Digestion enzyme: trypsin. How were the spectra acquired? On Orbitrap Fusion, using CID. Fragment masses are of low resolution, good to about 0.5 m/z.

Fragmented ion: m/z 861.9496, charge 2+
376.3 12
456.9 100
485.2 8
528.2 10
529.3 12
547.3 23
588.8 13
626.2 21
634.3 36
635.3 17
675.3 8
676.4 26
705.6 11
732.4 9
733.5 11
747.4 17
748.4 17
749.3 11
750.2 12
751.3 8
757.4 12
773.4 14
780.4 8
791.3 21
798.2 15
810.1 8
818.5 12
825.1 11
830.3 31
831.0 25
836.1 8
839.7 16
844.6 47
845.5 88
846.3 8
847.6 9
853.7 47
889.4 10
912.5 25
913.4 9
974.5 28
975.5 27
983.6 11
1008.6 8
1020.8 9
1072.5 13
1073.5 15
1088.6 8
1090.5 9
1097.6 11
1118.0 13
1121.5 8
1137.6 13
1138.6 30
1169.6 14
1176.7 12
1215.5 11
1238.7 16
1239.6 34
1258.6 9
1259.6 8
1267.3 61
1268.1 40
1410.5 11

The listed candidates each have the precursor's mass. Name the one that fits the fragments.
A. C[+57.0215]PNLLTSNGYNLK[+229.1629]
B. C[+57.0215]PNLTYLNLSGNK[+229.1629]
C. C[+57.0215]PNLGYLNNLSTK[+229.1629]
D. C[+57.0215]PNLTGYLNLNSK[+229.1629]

B fits best. Compare the matched b and y ions: 5 for A, 12 for B, 8 for C and 6 for D.

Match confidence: 90%
Marked peaks: 376.3 (y1); 485.2 (b4); 529.3 (y3-18); 547.3 (y3); 634.3 (y4); 635.3 (y4 isotope); 676.4 (y10^2+); 733.5 (y11^2+); 747.4 (y5); 974.5 (y7); 1072.5 (b9-17); 1137.6 (y8); 1215.5 (b11-18); 1238.7 (y9)